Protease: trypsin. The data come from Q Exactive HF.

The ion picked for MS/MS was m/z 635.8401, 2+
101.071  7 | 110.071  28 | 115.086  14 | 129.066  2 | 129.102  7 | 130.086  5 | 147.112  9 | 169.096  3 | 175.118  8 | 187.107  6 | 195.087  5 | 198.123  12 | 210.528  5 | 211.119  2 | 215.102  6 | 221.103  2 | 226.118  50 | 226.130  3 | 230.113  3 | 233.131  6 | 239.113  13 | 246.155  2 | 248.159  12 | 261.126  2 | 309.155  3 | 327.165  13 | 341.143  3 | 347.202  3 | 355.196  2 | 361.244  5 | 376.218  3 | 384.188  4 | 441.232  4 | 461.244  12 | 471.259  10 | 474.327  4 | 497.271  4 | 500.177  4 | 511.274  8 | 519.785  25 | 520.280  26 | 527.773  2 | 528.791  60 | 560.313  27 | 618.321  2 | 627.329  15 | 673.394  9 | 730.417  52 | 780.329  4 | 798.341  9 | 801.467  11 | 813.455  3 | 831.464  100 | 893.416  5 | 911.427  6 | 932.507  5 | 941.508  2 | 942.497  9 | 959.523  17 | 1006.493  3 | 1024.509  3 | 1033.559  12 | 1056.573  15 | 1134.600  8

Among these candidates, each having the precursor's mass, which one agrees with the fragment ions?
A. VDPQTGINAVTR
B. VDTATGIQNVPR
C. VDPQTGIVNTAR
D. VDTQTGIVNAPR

Which one? C, VDPQTGIVNTAR. Counting the matched b and y ions gives 9 for A, 4 for B, 12 for C and 4 for D.

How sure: very high
Fragment ions: y8 (831.464), y10++ (528.791), y7 (730.417), int PQ (226.118), y5 (560.313), y10-NH3++ (520.280), y10-H2O++ (519.785), y9 (959.523), y10 (1056.573), precursor-NH3++ (627.329), int PQT (327.165), int PQ-CO (198.123), y4 (461.244), y9-H2O++ (471.259), y6 (673.394), y9-NH3 (942.497), y1 (175.118), Q immonium (101.071), a2 (187.107), b2 (215.102), int PQTGI (497.271), int PQTG (384.188), int PQT-H2O (309.155), y8-H2O (813.455), int QT (230.113), int DPQ (341.143), y3 (347.202), y9-H2O (941.508), y2 (246.155)
Likely co-fragmented peptide: HTTMPTEIITK (2+, m/z 636.34): y1 (147.112), b2 (239.113), y2 (248.159), y3 (361.244), y4 (474.327), b7 (798.341), y7 (801.467), b8 (911.427), y8 (932.507), b9 (1024.509), y9 (1033.559), y10 (1134.600)